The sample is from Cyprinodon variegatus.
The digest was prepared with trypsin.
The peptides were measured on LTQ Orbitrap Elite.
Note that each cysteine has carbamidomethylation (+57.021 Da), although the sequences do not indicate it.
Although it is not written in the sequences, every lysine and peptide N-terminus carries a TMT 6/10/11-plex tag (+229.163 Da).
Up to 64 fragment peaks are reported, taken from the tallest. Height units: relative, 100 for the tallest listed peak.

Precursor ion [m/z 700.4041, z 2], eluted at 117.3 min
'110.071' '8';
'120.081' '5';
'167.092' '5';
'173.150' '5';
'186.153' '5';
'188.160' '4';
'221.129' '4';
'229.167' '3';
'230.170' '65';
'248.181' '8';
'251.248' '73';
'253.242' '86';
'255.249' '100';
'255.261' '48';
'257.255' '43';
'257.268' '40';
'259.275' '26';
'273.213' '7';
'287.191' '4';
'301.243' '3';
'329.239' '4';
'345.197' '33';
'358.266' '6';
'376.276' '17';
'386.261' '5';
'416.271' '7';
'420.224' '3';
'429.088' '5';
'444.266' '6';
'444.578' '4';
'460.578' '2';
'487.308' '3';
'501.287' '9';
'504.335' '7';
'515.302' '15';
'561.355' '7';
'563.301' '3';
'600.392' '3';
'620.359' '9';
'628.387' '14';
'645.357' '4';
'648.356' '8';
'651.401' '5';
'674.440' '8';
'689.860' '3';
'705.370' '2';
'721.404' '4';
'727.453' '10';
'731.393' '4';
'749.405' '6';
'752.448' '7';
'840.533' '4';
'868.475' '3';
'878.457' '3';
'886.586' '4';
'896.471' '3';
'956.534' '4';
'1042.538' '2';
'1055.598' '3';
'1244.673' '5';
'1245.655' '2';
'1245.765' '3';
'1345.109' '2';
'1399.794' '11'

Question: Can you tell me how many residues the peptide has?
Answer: It contains 8 residues.

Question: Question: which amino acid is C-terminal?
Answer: Lysine, written K.

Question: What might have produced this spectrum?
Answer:
#1 DVGFTFQK: 99%

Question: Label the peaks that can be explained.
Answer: tag ion (230.170), b1 (345.197), y1 (376.276), parent (1399.794), b3 (501.287), a4 (620.359), b4 (648.356), a2 (416.271), y4 (752.448), y2 (504.335), b5 (749.405), b2 (444.266), y1-H2O (358.266), imm(F) (120.081), y3 (651.401), y6 (956.534), a5 (721.404), b5-H2O (731.393), b6 (896.471), y2-NH3 (487.308), y7 (1055.598), b6-H2O (878.457), a6 (868.475)
Likely co-fragmented peptide: GVELVLGQK, 2+, precursor 700.95. Ions: b2 (386.261), b3 (515.302), y3 (561.355), b4 (628.387), y4 (674.440), b5 (727.453), b6 (840.533), y6 (886.586)